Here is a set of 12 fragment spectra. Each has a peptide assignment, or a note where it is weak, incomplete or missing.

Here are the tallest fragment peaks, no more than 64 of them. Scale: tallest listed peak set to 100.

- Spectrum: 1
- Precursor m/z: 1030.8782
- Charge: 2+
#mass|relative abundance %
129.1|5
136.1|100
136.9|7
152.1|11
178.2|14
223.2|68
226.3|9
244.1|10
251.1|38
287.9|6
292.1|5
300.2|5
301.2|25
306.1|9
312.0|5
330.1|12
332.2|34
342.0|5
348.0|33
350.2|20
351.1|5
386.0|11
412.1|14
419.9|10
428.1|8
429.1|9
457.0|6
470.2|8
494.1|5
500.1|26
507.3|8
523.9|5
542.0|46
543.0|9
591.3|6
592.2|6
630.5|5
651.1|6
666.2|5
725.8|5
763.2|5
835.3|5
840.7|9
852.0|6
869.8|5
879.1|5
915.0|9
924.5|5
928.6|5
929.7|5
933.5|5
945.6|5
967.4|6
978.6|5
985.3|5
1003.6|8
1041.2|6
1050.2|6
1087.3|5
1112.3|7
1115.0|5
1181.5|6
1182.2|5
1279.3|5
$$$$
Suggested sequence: unidentified

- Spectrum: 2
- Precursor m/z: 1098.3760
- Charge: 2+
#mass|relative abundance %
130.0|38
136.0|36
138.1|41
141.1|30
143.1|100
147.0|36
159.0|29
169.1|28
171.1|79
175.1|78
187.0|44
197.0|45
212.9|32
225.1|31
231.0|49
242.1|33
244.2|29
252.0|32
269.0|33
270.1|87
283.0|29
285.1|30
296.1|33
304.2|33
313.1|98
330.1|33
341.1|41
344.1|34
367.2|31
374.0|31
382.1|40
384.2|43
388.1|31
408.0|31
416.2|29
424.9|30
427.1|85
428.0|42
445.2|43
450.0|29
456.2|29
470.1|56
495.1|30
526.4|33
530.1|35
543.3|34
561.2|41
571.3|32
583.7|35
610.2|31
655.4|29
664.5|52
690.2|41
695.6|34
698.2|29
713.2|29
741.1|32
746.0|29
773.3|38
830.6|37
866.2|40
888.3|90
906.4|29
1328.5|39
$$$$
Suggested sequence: GLVAAY[+79.9663]S[+79.9663]GES[+79.9663]DSEEEQER
Certainty: more likely than not
Alternative assignments: GLVAAY[+79.9663]S[+79.9663]GESDS[+79.9663]EEEQER [less likely]; GLVAAYS[+79.9663]GES[+79.9663]DS[+79.9663]EEEQER [less likely]
Organism: Mus musculus
Identified fragments for the leading candidate: 175.1 = y1 +R | 304.2 = y2 +E | 561.2 = y4 +EQ | 690.2 = y5 +E | 906.4 = y7 +SE | 171.1 = b2 +GL | 270.1 = b3 +V | 341.1 = b4 +A | 655.4 = b6 +AY[+79.9663] | 143.1 = a2 | 242.1 = a3

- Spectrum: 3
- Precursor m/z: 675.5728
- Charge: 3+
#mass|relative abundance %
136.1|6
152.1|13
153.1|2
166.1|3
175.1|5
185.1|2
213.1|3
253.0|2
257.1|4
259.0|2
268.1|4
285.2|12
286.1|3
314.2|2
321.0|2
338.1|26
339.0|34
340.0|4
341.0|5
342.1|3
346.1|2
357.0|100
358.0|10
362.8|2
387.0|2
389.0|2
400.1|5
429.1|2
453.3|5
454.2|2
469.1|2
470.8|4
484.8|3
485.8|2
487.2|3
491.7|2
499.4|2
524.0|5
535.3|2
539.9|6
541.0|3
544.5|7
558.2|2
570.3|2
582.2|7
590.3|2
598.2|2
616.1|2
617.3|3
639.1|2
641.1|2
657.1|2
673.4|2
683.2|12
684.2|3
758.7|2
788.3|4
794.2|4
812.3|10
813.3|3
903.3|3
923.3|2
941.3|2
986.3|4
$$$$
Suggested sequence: FHDSEGDDT[+79.9663]EETEDYR
Certainty: almost certain
Modifications: phosphorylation on T9; Theoretical neutral mass: 2023.6957 Da; Organism: Mus musculus
Identified fragments: 175.1 = y1 +R | 338.1 = y2 +Y | 453.3 = y3 +D | 582.2 = y4 +E | 683.2 = y5 +T | 812.3 = y6 +E | 941.3 = y7 +E | 285.2 = b2 +FH | 400.1 = b3 +D | 487.2 = b4 +S | 616.1 = b5 +E | 788.3 = b7 +GD | 903.3 = b8 +D | 794.2 = y6-H2O | 469.1 = b4-H2O | 986.3 = b9-H3PO4 | 558.2 = b10-H3PO4²⁺ | 257.1 = a2 | 136.1 = imm(Y) | 454.2 = y3 13C | 684.2 = y5 13C

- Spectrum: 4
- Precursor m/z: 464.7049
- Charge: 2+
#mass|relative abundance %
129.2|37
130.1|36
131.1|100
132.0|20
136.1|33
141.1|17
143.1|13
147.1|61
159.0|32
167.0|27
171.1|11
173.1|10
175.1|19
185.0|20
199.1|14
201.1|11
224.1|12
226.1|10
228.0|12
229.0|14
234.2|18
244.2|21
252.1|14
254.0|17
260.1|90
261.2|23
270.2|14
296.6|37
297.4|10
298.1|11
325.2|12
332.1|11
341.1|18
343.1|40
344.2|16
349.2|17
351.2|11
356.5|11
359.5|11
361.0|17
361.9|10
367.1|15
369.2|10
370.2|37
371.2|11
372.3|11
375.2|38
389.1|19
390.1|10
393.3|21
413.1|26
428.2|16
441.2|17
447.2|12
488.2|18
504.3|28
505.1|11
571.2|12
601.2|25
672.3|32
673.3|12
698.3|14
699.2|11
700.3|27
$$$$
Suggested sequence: SS[+79.9663]ADLDLK
Certainty: highly likely
Alternative assignments: S[+79.9663]SADLDLK [less likely]
Modifications: phosphorylation on S2; Theoretical neutral mass: 927.3950 Da; Organism: Mus musculus
Identified fragments for the leading candidate: 147.1 = y1 +K | 260.1 = y2 +L | 375.2 = y3 +D | 488.2 = y4 +L | 441.2 = b4 | 129.2 = y1-H2O | 228.0 = b3-H3PO4 | 343.1 = b4-H3PO4 | 571.2 = b6-H3PO4 | 298.1 = a3

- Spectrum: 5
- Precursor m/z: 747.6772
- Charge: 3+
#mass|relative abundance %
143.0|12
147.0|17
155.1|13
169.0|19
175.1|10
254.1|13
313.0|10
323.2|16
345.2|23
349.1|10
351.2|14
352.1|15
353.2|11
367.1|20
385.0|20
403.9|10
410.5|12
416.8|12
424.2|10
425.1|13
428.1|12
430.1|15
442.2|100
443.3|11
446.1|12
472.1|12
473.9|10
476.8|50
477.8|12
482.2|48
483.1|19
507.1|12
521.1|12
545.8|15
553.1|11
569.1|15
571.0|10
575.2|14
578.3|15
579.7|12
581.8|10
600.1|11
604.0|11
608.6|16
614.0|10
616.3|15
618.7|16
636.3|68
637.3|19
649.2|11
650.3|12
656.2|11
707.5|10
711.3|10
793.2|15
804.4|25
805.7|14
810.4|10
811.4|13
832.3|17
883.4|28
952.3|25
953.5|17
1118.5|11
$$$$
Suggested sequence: no reliable match

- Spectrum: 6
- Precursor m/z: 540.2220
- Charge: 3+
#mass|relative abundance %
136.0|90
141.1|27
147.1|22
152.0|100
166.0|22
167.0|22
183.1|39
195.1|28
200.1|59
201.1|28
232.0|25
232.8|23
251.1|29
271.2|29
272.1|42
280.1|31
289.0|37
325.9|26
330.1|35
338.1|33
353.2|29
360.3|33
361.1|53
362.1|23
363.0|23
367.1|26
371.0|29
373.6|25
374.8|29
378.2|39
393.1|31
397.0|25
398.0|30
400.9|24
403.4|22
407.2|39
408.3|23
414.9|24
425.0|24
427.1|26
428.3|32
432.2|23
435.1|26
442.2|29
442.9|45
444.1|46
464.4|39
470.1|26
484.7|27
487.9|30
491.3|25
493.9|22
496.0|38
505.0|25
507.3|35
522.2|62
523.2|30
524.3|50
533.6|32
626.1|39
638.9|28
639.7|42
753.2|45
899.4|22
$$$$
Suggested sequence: AQAPAS[+79.9663]PYNDYEGR
Certainty: almost certain
Modifications: phosphorylation on S6; Theoretical neutral mass: 1617.6461 Da; Organism: Mus musculus
Identified fragments: 232.0 = y2 +GR | 361.1 = y3 +E | 524.3 = y4 +Y | 753.2 = y6 +ND | 507.3 = y8²⁺ +PY | 200.1 = b2 +AQ | 271.2 = b3 +A | 626.1 = y10²⁺ or y11-H3PO4²⁺ | 136.0 = imm(Y)

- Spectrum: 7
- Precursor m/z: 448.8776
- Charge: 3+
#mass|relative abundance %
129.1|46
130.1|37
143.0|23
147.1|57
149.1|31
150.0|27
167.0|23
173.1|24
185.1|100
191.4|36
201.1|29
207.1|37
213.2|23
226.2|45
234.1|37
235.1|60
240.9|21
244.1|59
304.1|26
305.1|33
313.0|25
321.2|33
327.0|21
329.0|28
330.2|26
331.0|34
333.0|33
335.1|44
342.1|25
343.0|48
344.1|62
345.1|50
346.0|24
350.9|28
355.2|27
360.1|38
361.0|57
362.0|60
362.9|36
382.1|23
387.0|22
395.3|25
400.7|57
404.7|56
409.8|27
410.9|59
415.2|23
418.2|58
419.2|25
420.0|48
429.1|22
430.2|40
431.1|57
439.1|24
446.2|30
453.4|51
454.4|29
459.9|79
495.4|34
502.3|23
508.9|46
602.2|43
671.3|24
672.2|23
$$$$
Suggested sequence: LVEPHS[+79.9663]PSPSSK
Certainty: highly likely
Alternative assignments: LVEPHSPS[+79.9663]PSSK [less likely]
Modifications: phosphorylation on S6; Theoretical neutral mass: 1343.6122 Da; Organism: Mus musculus
Identified fragments for the leading candidate: 147.1 = y1 +K | 234.1 = y2 +S | 321.2 = y3 +S | 418.2 = y4 +P | 602.2 = y6 +PS | 502.3 = y9²⁺ +PHS[+79.9663] | 213.2 = b2 +LV | 342.1 = b3 +E | 439.1 = b4 +P | 129.1 = y1-H2O | 671.3 = y7-H3PO4 | 415.2 = b8-H3PO4²⁺ | 185.1 = a2

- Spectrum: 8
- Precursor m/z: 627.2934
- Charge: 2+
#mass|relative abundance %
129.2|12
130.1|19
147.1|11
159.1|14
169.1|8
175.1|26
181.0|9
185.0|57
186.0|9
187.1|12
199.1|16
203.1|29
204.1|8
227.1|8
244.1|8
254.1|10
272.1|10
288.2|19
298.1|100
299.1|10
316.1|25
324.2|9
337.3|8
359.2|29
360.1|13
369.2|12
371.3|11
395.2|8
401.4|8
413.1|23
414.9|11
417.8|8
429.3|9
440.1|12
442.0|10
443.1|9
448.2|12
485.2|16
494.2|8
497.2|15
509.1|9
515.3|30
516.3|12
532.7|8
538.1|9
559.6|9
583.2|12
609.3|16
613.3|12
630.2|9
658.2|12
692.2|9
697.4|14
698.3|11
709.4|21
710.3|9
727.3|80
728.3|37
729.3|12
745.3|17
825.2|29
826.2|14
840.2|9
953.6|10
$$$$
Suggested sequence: TTLLPDSS[+79.9663]PSR
Certainty: highly likely
Alternative assignments: TTLLPDS[+79.9663]SPSR [less likely]; TTLLPDSSPS[+79.9663]R [less likely]
Modifications: phosphorylation on S8; Theoretical neutral mass: 1252.5700 Da; Organism: Mus musculus
Identified fragments for the leading candidate: 359.2 = y3 +PSR | 613.3 = y5 +SS[+79.9663] | 825.2 = y7 +PD | 413.1 = y7²⁺ | 203.1 = b2 +TT | 316.1 = b3 +L | 429.3 = b4 +L | 244.1 = y2-H2O | 509.1 = y4-NH3 | 515.3 = y5-H3PO4 | 630.2 = y6-H3PO4 | 727.3 = y7-H3PO4 | 840.2 = y8-H3PO4 | 185.0 = b2-H2O | 298.1 = b3-H2O | 288.2 = a3 | 401.4 = a4 | 175.1 = y1 or a2 | 516.3 = y5-H3PO4 13C | 826.2 = y7 13C

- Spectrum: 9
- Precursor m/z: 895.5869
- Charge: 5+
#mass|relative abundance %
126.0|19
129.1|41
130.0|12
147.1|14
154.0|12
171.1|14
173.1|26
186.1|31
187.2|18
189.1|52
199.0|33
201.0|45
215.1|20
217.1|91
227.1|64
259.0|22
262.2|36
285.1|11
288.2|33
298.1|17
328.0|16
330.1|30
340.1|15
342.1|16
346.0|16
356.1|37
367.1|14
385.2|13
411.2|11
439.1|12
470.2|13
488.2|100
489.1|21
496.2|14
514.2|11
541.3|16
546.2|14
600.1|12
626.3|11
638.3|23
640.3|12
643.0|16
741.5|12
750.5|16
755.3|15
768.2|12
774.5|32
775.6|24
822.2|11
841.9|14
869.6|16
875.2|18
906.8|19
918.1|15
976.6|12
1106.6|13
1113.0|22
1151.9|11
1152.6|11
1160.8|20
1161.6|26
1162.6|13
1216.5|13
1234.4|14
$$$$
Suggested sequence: none found

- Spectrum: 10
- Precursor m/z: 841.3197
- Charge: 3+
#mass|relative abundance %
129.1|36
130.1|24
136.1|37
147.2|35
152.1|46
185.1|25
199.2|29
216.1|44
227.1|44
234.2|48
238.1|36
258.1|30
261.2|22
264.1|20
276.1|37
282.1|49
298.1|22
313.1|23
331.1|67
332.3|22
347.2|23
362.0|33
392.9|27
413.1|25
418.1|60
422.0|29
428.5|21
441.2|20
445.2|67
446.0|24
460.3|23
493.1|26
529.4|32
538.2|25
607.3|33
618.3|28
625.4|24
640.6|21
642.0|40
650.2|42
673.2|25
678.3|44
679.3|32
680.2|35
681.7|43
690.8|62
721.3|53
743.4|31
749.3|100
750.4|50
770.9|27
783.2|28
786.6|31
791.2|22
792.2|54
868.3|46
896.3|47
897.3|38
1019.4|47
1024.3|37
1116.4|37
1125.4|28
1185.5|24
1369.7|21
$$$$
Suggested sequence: unidentified

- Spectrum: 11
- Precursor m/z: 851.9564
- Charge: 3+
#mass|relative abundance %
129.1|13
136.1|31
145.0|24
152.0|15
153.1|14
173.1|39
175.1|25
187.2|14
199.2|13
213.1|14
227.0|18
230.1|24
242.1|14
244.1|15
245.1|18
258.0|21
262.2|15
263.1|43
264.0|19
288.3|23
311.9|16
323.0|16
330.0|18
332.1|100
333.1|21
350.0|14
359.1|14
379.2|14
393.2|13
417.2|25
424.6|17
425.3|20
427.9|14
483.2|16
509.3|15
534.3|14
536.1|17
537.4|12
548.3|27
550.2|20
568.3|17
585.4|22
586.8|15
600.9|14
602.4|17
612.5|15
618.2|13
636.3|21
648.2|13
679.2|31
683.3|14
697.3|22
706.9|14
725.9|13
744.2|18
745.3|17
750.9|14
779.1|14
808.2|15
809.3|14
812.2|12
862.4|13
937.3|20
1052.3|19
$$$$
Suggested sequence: unknown

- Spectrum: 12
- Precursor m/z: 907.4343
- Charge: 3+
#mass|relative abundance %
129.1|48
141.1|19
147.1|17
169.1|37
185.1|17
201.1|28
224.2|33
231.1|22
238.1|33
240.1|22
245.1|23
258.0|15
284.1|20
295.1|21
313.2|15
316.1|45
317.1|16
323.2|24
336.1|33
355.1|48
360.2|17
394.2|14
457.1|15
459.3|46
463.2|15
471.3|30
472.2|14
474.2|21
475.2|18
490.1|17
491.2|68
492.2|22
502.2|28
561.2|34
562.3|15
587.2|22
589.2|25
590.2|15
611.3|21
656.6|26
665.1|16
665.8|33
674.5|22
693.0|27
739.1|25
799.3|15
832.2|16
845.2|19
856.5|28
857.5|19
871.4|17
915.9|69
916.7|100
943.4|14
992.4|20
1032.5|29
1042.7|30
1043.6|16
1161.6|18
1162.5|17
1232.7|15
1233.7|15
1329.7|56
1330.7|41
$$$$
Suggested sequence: DS[+79.9663]VPASPGVPAADFPAETEQSKPSKK
Certainty: more likely than not
Alternative assignments: DSVPAS[+79.9663]PGVPAADFPAETEQSKPSKK [less likely]
Organism: Mus musculus
Identified fragments for the leading candidate: 147.1 = y1 +K | 459.3 = y4 +PSK | 587.2 = y5 +K | 674.5 = y6 +S | 1032.5 = y9 +TEQ | 1161.6 = y10 +E | 1232.7 = y11 +A | 1329.7 = y12 +P | 739.1 = y13²⁺ +F | 832.2 = y15²⁺ +AD | 915.9 = y17²⁺ +PA | 611.3 = y17³⁺ | 1042.7 = y20²⁺ +PGV | 845.2 = b17²⁺ | 129.1 = y1-H2O | 185.1 = b2-H3PO4 | 284.1 = b3-H3PO4 | 1330.7 = y12 13C

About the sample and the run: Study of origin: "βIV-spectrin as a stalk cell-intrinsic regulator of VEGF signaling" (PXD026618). Origin (species): Mus musculus. Acquisition instrument: Orbitrap Fusion Lumos. The fragment scans are low resolution (about ±0.5 m/z).